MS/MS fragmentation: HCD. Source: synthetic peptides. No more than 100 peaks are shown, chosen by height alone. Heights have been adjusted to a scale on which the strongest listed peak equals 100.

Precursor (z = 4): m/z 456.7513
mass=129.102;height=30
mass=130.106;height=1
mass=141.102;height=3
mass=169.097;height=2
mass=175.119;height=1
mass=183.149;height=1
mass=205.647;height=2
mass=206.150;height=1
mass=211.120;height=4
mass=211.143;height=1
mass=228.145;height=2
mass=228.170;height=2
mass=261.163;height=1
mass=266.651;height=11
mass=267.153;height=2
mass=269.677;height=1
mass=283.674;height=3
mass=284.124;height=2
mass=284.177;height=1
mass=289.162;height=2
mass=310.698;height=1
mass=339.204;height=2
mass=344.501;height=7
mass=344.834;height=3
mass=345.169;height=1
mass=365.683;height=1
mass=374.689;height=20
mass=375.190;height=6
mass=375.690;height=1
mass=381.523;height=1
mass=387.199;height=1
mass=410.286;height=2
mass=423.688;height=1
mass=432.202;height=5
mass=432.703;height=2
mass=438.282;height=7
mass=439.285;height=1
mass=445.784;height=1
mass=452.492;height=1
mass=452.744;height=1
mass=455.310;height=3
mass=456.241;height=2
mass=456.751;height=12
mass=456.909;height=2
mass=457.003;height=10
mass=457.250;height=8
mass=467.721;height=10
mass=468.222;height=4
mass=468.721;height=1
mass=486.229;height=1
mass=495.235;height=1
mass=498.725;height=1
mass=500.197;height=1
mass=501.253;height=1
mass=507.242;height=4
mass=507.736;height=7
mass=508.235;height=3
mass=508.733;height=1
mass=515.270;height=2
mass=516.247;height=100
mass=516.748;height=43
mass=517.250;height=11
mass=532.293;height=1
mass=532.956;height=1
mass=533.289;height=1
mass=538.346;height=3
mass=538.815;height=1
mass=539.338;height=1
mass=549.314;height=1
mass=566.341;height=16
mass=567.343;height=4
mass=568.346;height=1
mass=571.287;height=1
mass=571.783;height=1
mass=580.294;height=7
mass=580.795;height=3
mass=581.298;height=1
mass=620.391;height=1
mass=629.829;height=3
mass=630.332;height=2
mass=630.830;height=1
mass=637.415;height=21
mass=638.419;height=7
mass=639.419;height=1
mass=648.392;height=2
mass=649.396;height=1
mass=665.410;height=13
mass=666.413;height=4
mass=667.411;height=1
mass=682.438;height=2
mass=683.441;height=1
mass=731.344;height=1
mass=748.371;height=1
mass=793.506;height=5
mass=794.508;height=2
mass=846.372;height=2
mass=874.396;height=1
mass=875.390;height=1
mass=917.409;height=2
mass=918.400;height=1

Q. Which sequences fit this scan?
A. ARPIQVKPADSESRGGR
Confidence in the match: 99%
Also possible: -

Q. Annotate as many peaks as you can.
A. internal-PA-CO at 141.102 | internal-PA at 169.097 | y1 at 175.119 | internal-PI-CO at 183.149 | b2-NH3 at 211.120 | internal-PI at 211.143 | b2 at 228.145 | internal-VK at 228.170 | y5(2+) at 266.651 | y5(2+) isotope at 267.153 | b5(2+) at 283.674 | internal-PAD at 284.124 | b5(2+) isotope at 284.177 | y3 at 289.162 | internal-PIQ at 339.204 | y10(3+) at 344.501 | y10(3+) isotope at 344.834 | y10(3+) 2nd isotope at 345.169 | y7-H2O(2+) at 365.683 | y7(2+) at 374.689 | y7(2+) isotope at 375.190 | y7(2+) 2nd isotope at 375.690 | y11(3+) at 387.199 | a4 at 410.286 | y8-NH3(2+) at 423.688 | y8(2+) at 432.202 | y8(2+) isotope at 432.703 | b4 at 438.282 | b4 isotope at 439.285 | b8(2+) at 445.784 | p-NH3(4+) at 452.492 | p-NH3(4+) isotope at 452.744 | p(4+) at 456.751 | p(4+) isotope at 457.003 | p(4+) 2nd isotope at 457.250 | y9(2+) at 467.721 | y9(2+) isotope at 468.222 | y9(2+) 2nd isotope at 468.721 | internal-PADSE at 500.197 | y10-H2O(2+) at 507.242 | y10-NH3(2+) at 507.736 | y10-NH3(2+) isotope at 508.235 | y10-NH3(2+) 2nd isotope at 508.733 | y5-NH3 at 515.270 | y10(2+) at 516.247 | y10(2+) isotope at 516.748 | y10(2+) 2nd isotope at 517.250 | y5 at 532.293 | y15(3+) at 532.956 | y15(3+) isotope at 533.289 | a5 at 538.346 | b10(2+) at 538.815 | b5-NH3 at 549.314 | b5 at 566.341 | b5 isotope at 567.343 | b5 2nd isotope at 568.346 | y11-H2O(2+) at 571.287 | y11-NH3(2+) at 571.783 | y11(2+) at 580.294 | y11(2+) isotope at 580.795 | y11(2+) 2nd isotope at 581.298 | y12(2+) at 629.829 | y12(2+) isotope at 630.332 | y12(2+) 2nd isotope at 630.830 | a6 at 637.415 | a6 isotope at 638.419 | a6 2nd isotope at 639.419 | b6 at 665.410 | b6 isotope at 666.413 | b6 2nd isotope at 667.411 | y7-NH3 at 731.344 | y7 at 748.371 | b7 at 793.506 | b7 isotope at 794.508 | y8-NH3 at 846.372 | y9-NH3 at 917.409

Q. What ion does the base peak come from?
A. The annotation at m/z 516.247 is y10(2+), which stands for the last 10 residues (PADSESRGGR), charge 2+.